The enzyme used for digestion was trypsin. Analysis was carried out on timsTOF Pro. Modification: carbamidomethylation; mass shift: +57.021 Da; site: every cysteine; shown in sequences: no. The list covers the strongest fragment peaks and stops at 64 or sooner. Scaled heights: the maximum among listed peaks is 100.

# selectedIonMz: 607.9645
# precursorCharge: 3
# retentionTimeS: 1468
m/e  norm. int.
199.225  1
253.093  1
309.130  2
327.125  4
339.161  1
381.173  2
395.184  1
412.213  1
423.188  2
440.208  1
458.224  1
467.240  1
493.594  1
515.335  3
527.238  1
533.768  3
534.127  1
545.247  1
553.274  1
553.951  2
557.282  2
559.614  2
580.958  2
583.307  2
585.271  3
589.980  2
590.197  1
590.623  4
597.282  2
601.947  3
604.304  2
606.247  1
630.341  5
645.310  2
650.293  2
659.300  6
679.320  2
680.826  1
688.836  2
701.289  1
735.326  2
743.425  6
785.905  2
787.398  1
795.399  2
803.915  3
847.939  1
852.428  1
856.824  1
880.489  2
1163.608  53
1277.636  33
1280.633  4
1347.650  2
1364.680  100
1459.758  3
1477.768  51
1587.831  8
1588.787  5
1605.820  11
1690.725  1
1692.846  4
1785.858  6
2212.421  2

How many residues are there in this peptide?
Length: 16 residues.

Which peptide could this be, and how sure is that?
{"ESQLSNPGEHLDQIVR": "high"}

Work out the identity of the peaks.
327.125 b3-H2O | 412.213 internal LSNP | 440.208 b4-H2O | 458.224 b4 | 515.335 y4 | 527.238 b5-H2O | 545.247 b5 | 630.341 y5 | 659.300 b6 | 743.425 y6 | 880.489 y7 | 1163.608 y10 | 1277.636 y11 | 1347.650 y12-NH3 | 1364.680 y12 | 1459.758 y13-H2O | 1477.768 y13 | 1587.831 y14-H2O | 1588.787 y14-NH3 | 1605.820 y14 | 1692.846 y15

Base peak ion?
You are looking at y12 at m/z 1364.680, which corresponds to the last 12 residues (SNPGEHLDQIVR), charge 1+.